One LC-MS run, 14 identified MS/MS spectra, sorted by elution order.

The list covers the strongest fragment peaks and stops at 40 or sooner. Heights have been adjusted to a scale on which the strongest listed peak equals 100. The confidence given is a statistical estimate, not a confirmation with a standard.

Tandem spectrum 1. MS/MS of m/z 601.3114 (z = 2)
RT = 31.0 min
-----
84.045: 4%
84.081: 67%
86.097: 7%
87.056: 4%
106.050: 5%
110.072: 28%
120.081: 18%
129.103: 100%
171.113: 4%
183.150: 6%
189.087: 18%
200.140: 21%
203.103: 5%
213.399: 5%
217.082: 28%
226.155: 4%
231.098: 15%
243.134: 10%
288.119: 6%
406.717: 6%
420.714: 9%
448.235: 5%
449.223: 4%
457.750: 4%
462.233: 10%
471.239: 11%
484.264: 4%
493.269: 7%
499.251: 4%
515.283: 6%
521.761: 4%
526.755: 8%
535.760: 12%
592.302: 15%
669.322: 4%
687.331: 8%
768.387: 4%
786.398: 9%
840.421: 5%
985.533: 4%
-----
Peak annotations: 84.05 is E-18 immonium, 84.08 is K-17 immonium, 86.10 is L/I immonium, 110.07 is H immonium, 189.09 is a2, 200.14 is int(AK), 203.10 is int(TE-28), 217.08 is b2, 231.10 is int(TE), 243.13 is y2-18, 288.12 is b3, 420.71 is b8(2+), 457.75 is y8(2+), 462.23 is b9-18(2+), 471.24 is b9(2+), 484.26 is y9-18(2+), 493.27 is y9(2+), 499.25 is y4, 515.28 is b5, 526.76 is b10-18(2+), 535.76 is b10(2+), 592.30 is precursor-18(2+), 669.32 is y6-18, 687.33 is y6, 768.39 is y7-18, 786.40 is y7, 840.42 is b8, 985.53 is y9
Top candidate: SEAKVTSHTEL
Chance of being right: 0.99
Elemental formula: C50H84N14O20; Explained intensity: 67%; Cleavages seen: 8 of 10; Source protein: Adenomatous polyposis coli protein (APC, P25054); Protein's organism: Homo sapiens; Residues the ladder does not order: S1-E2, T6-S7

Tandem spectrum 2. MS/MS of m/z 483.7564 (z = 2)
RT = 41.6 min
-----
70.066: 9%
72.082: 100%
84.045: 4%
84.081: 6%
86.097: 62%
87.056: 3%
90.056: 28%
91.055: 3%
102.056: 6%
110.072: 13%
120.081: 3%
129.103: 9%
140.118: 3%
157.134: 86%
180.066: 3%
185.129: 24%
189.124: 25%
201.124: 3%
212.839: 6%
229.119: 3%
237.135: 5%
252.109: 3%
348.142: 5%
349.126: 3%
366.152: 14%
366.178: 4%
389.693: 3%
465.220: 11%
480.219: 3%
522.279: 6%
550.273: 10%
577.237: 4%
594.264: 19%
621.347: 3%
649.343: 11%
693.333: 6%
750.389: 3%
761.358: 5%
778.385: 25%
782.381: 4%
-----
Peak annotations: 72.08 is V immonium, 84.05 is E-18 immonium, 86.10 is L/I immonium, 87.06 is N immonium, 90.06 is y1, 102.06 is E immonium, 110.07 is H immonium, 157.13 is a2, 185.13 is b2, 189.12 is y2, 201.12 is int(VE-28), 229.12 is int(VE), 237.14 is int(HV), 252.11 is int(NH), 366.15 is int(NNH), 366.18 is int(HVE), 389.69 is b7(2+), 465.22 is int(NNHV), 480.22 is int(NHVE), 522.28 is a5, 550.27 is b5, 621.35 is a6, 649.34 is b6, 750.39 is a7, 761.36 is b7-17, 778.39 is b7, 782.38 is y7
Top candidate: ALNNHVEVA
Chance of being right: 0.99
Elemental formula: C41H67N13O14; Explained intensity: 85%; Cleavages seen: 5 of 8; Source protein: E3 ubiquitin-protein ligase MIB1 (MIB1, Q86YT6); Protein's organism: Homo sapiens; Residues the ladder does not order: A1-L2, N3-H5

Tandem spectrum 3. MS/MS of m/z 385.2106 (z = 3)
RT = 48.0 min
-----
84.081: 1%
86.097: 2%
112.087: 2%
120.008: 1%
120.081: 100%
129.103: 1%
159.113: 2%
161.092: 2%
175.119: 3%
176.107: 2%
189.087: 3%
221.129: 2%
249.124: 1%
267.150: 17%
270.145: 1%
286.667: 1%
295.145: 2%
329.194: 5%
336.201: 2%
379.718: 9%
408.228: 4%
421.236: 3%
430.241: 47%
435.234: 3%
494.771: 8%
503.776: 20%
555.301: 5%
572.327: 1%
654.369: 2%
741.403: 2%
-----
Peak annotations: 112.09 is R-17 immonium, 120.08 is F immonium, 161.09 is int(TS-28), 175.12 is y1, 189.09 is int(TS), 221.13 is int(FT-28), 249.12 is int(FT), 267.15 is a2, 286.67 is y5(2+), 295.15 is b2, 329.19 is y3, 336.20 is y6(2+), 379.72 is y7(2+), 421.24 is y8-18(2+), 430.24 is y8(2+), 494.77 is y9-18(2+), 503.78 is y9(2+), 555.30 is y5-17, 572.33 is y5, 654.37 is y6-17, 741.40 is y7-17
Top candidate: FFTSVSRPGR
Chance of being right: 0.99
Elemental formula: C52H80N16O14; Explained intensity: 93%; Cleavages seen: 7 of 9; Source protein: HLA class I histocompatibility antigen, A alpha chain (HLA-A, P04439); Protein's organism: Homo sapiens; Residues the ladder does not order: S6-R7, P8-G9

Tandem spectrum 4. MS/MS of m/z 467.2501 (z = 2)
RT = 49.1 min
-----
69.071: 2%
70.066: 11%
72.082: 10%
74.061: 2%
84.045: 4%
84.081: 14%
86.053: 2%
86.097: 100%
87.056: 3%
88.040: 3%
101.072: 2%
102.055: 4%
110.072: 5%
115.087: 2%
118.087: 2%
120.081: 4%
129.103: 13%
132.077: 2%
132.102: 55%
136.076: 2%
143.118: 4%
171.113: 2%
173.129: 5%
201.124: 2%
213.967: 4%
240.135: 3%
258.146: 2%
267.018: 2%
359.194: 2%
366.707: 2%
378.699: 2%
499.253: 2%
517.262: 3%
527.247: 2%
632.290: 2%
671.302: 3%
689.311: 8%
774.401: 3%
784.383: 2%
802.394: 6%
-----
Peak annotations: 74.06 is T immonium, 84.05 is E-18 immonium, 84.08 is K-17 immonium, 86.10 is L/I immonium, 88.04 is D immonium, 102.06 is E immonium, 132.10 is y1, 143.12 is int(GI-28), 171.11 is int(GI), 240.14 is b2-18, 258.15 is b2, 359.19 is b3, 499.25 is b5-18, 517.26 is b5, 632.29 is b6, 671.30 is b7-18, 689.31 is b7, 774.40 is a8, 784.38 is b8-18, 802.39 is b8
Top candidate: KETGTDGIL
Chance of being right: 0.99
Elemental formula: C39H68N10O16; Explained intensity: 74%; Cleavages seen: 6 of 8; Source protein: A-kinase anchor protein 12 (AKAP12, Q02952); Protein's organism: Homo sapiens; Residues the ladder does not order: K1-E2, G4-T5

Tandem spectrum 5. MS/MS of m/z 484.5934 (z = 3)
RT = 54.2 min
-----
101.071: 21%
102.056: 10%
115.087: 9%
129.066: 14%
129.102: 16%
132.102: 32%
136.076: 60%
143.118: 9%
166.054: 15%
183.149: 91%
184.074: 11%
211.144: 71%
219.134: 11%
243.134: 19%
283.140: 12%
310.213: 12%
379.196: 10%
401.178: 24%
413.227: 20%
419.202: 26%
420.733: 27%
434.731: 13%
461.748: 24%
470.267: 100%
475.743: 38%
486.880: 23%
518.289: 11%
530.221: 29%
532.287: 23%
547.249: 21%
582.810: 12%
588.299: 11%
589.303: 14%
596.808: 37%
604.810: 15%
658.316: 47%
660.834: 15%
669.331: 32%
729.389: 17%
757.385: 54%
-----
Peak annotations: 101.07 is Q immonium, 102.06 is E immonium, 132.10 is y1, 243.13 is y2-17, 419.20 is b6(2+), 475.74 is b7(2+), 532.29 is b8(2+), 588.30 is b9-17(2+), 596.81 is b9(2+), 660.83 is b10(2+)
Top candidate: REREEHLLEQL
Chance of being right: 0.99
Elemental formula: C61H102N20O21; Explained intensity: 22%; Cleavages seen: 5 of 10; Source protein: Tripartite motif-containing protein 26 (TRIM26, Q12899); Protein's organism: Homo sapiens; Residues the ladder does not order: R1-H6

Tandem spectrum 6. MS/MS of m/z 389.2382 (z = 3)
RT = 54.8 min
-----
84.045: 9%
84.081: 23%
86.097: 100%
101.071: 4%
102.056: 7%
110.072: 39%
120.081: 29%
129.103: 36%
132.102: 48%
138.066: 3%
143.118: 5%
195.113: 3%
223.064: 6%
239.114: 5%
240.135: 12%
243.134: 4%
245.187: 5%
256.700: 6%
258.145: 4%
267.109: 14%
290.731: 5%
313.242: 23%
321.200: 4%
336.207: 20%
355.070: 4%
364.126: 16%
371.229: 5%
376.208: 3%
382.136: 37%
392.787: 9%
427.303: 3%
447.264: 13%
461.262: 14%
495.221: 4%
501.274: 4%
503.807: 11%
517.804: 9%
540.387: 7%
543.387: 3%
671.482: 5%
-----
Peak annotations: 84.05 is E-18 immonium, 84.08 is K-17 immonium, 86.10 is L/I immonium, 102.06 is E immonium, 110.07 is H immonium, 132.10 is y1, 239.11 is a2, 245.19 is y2, 267.11 is b2, 364.13 is b3-18, 376.21 is b6(2+), 382.14 is b3, 392.79 is y7(2+), 427.30 is int(IKKG), 461.26 is b8(2+), 495.22 is b4, 517.80 is b9(2+), 543.39 is y5, 671.48 is y6
Top candidate: HEDIKKGILL
Chance of being right: 0.99
Elemental formula: C53H92N14O15; Explained intensity: 63%; Cleavages seen: 7 of 9; Source protein: DNA replication licensing factor MCM4 (MCM4, P33991); Protein's organism: Homo sapiens; Residues the ladder does not order: H1-E2, G7-I8

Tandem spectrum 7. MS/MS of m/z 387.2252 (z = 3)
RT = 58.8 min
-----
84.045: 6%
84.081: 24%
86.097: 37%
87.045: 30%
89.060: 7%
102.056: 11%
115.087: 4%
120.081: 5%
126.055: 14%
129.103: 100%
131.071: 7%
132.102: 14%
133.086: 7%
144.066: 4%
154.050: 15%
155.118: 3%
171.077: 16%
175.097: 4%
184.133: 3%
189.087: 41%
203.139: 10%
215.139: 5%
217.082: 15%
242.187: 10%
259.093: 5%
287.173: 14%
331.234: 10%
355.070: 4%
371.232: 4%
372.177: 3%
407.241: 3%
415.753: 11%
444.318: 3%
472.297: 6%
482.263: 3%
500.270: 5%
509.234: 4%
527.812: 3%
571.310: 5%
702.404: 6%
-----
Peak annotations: 84.05 is E-18 immonium, 84.08 is K-17 immonium, 86.10 is L/I immonium, 102.06 is E immonium, 132.10 is y1, 189.09 is a2, 203.14 is y2, 217.08 is b2, 331.23 is y3, 371.23 is int(ELK), 372.18 is int(EEI), 407.24 is y7-17(2+), 415.75 is y7(2+), 444.32 is y4, 472.30 is y8(2+), 500.27 is int(ELKE), 527.81 is y9-18(2+), 702.40 is y6
Top candidate: SELKEEIKAL
Chance of being right: 0.99
Elemental formula: C51H90N12O18; Explained intensity: 44%; Cleavages seen: 7 of 9; Source protein: Condensin complex subunit 3 (NCAPG, Q9BPX3); Protein's organism: Homo sapiens; Residues the ladder does not order: S1-E2

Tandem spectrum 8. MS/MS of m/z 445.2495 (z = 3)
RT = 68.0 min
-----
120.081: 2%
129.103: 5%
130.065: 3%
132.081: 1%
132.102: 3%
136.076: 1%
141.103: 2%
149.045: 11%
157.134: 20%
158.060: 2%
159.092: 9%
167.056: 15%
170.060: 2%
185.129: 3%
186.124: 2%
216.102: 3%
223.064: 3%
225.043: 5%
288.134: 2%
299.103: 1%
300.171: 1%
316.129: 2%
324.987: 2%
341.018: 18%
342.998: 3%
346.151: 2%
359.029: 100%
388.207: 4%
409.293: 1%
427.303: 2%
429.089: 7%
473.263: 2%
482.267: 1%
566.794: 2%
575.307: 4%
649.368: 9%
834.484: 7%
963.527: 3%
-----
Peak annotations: 132.10 is y1, 136.08 is Y immonium, 157.13 is a2, 159.09 is W immonium, 185.13 is b2, 473.26 is y8-18(2+), 482.27 is y8(2+), 566.79 is y9-17(2+), 575.31 is y9(2+), 649.37 is y5, 834.48 is y7, 963.53 is y8
Top candidate: ALWEGKPRTYI
Chance of being right: 0.99
Elemental formula: C63H96N16O16; Explained intensity: 24%; Cleavages seen: 5 of 10; Source protein: MAX gene-associated protein (MGA, Q8IWI9); Protein's organism: Homo sapiens; Residues the ladder does not order: A1-L2, G5-K6, P7-Y10

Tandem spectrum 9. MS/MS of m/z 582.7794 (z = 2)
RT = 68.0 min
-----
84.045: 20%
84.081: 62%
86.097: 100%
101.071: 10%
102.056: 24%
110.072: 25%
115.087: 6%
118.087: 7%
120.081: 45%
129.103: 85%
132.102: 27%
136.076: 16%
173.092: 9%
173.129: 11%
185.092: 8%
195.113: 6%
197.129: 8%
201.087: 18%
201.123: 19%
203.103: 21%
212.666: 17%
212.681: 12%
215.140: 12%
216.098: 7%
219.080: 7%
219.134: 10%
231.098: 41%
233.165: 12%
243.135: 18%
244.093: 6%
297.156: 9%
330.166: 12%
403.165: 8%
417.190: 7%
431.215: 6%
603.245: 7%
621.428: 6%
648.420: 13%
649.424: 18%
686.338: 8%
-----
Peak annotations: 84.05 is E-18 immonium, 86.10 is L/I immonium, 102.06 is E immonium, 132.10 is y1, 203.10 is a2, 231.10 is b2, 243.14 is y2-18, 330.17 is b3, 403.17 is int(PSAM(+15.99)), 431.22 is b4, 603.25 is int(PSAM(+15.99)AE), 686.34 is b7
Top candidate: TEVTPSAM(+15.99)AEL
Chance of being right: 0.99
Elemental formula: C48H81N11O20S; Explained intensity: 38%; Cleavages seen: 5 of 10; Source protein: Exportin-5 (XPO5, Q9HAV4); Protein's organism: Homo sapiens; Residues the ladder does not order: T1-E2, P5-A7, M8-E10

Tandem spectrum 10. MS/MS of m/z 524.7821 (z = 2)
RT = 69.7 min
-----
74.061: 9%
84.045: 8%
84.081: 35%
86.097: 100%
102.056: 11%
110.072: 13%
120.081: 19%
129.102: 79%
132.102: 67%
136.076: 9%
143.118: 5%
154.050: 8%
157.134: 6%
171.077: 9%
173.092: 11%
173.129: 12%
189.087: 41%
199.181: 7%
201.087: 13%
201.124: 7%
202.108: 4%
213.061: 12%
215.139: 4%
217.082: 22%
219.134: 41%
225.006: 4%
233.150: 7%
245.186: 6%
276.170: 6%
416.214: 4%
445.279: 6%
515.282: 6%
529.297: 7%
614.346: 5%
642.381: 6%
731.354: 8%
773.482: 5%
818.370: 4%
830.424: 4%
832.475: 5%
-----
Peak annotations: 84.05 is E-18 immonium, 84.08 is K-17 immonium, 86.10 is L/I immonium, 102.06 is E immonium, 132.10 is y1, 189.09 is a2, 201.12 is y2-18, 217.08 is b2, 219.13 is y2, 731.35 is b7, 830.42 is b8, 832.48 is y8
Top candidate: SEDSKLAVSL
Chance of being right: 0.90
Elemental formula: C44H77N11O18; Explained intensity: 55%; Cleavages seen: 4 of 9; Source protein: Transcriptional repressor CTCFL (CTCFL, Q8NI51); Protein's organism: Homo sapiens; Residues the ladder does not order: S1-E2, D3-A7

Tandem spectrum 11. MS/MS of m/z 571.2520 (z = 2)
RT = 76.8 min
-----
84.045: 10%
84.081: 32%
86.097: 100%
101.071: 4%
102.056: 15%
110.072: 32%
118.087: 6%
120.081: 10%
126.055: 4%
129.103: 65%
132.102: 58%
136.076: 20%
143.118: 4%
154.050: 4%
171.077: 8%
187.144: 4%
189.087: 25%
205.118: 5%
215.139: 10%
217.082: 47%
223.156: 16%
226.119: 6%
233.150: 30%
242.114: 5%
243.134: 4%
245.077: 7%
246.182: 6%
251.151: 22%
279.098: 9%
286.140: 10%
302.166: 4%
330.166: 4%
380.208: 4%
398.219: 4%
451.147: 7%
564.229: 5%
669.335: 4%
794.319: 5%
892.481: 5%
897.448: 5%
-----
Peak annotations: 84.05 is E-18 immonium, 86.10 is L/I immonium, 102.06 is E immonium, 132.10 is y1, 136.08 is Y immonium, 189.09 is a2, 215.14 is y2-18, 217.08 is b2, 233.15 is y2, 243.13 is int(EI), 245.08 is int(DE), 279.10 is int(DY), 286.14 is int(IGD), 302.17 is a3, 330.17 is b3, 451.15 is int(GDYD), 794.32 is y7-18
Top candidate: SEIGDYDETL
Chance of being right: 0.90
Elemental formula: C48H72N10O22; Explained intensity: 58%; Cleavages seen: 4 of 9; Source protein: FERM, ARHGEF and pleckstrin domain-containing protein 2 (FARP2, O94887); Protein's organism: Homo sapiens; Residues the ladder does not order: S1-E2, G4-E8
Likely also present: HLFVGDLDKV/2 at m/z 571.82, with 118.09 is y1, 246.18 is y2, 251.15 is b2, 398.22 is b3, 669.34 is b6, 892.48 is y8, 897.45 is b8

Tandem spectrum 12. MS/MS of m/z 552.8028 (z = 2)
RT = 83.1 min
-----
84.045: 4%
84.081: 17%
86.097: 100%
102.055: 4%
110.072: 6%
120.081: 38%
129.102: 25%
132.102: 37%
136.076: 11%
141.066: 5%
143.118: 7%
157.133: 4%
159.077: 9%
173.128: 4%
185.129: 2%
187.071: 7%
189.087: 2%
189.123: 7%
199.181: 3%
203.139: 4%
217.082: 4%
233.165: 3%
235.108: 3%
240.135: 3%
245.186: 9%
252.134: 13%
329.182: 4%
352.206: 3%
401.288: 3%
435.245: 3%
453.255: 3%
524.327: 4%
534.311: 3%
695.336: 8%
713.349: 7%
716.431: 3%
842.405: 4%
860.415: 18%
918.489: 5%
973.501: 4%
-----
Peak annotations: 84.05 is E-18 immonium, 84.08 is K-17 immonium, 86.10 is L/I immonium, 102.06 is E immonium, 120.08 is F immonium, 132.10 is y1, 141.07 is int(GT-18), 159.08 is int(GT), 187.07 is int(EG), 240.14 is b2-18, 245.19 is y2, 329.18 is b3, 695.34 is b7-18, 713.35 is b7, 842.41 is b8-18, 860.42 is b8, 973.50 is b9
Top candidate: KEAPEGTFLI
Chance of being right: 0.90
Elemental formula: C51H81N11O16; Explained intensity: 69%; Cleavages seen: 4 of 9; Source protein: Suppressor of cytokine signaling 2 (SOCS2, O14508); Protein's organism: Homo sapiens; Residues the ladder does not order: K1-A3, P4-T7

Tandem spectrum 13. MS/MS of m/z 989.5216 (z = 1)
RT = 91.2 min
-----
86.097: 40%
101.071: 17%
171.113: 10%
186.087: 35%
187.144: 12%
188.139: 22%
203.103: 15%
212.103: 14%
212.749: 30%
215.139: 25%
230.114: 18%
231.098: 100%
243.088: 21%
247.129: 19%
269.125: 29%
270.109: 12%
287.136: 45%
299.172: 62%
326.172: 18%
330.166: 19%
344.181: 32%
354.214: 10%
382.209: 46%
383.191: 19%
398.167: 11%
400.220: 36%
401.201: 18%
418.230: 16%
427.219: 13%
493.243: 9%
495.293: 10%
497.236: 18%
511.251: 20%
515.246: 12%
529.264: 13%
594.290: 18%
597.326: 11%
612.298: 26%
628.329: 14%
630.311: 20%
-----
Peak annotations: 86.10 is L/I immonium, 101.07 is Q immonium, 203.10 is a2, 231.10 is b2, 247.13 is y2, 269.13 is int(GQT-18), 287.14 is int(GQT), 299.17 is int(IGQ), 330.17 is int(TLD), 344.18 is b3, 383.19 is b4-18, 400.22 is int(IGQT), 401.20 is b4, 511.25 is b5-18, 529.26 is b5, 612.30 is b6-18, 628.33 is y6-18, 630.31 is b6
Top candidate: TEIGQTLDL
Chance of being right: 0.99
Elemental formula: C42H72N10O17; Explained intensity: 58%; Cleavages seen: 6 of 8; Source protein: Farnesyl pyrophosphate synthase (FDPS, P14324); Protein's organism: Homo sapiens; Residues the ladder does not order: T1-E2, D8-L9

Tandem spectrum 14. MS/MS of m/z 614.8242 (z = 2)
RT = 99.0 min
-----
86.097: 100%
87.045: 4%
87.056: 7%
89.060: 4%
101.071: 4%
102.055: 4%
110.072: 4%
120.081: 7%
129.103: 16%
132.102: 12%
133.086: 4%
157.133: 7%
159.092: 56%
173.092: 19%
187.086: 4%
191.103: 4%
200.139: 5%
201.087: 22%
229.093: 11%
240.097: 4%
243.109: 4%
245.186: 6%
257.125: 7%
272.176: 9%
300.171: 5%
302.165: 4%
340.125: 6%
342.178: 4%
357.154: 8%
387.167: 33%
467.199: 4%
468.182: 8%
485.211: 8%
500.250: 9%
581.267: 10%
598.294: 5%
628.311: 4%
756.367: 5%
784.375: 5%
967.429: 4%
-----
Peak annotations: 86.10 is L/I immonium, 87.06 is N immonium, 101.07 is Q immonium, 102.06 is E immonium, 132.10 is y1, 159.09 is W immonium, 173.09 is a2, 201.09 is b2, 229.09 is int(NN), 243.11 is int(QN), 245.19 is y2, 257.13 is int(QQ), 272.18 is int(WI-28), 300.17 is int(WI), 342.18 is int(NNI), 357.15 is int(QNN), 387.17 is b3, 485.21 is int(QQNN), 500.25 is b4, 628.31 is b5, 756.37 is b6, 967.43 is b8-17
Top candidate: AEWIQQNNIL
Chance of being right: 0.99
Elemental formula: C55H85N15O17; Explained intensity: 77%; Cleavages seen: 7 of 9; Residues the ladder does not order: A1-E2

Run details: This one is from Homo sapiens. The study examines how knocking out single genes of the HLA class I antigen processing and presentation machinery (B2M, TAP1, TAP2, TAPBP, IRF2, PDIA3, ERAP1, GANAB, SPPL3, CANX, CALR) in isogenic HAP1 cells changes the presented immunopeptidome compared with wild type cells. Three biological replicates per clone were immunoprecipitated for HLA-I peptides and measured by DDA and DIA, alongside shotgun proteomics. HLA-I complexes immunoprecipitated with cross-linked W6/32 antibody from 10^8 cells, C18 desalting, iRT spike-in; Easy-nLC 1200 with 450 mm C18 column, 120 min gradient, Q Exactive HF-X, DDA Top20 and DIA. Conditions of this sample: strain: HAP1; material: cultured cells; extract: HLA class I immunopeptides (W6/32 immunoprecipitation). These peptides were analyzed without prior protease digestion. Peptides were fragmented with HCD.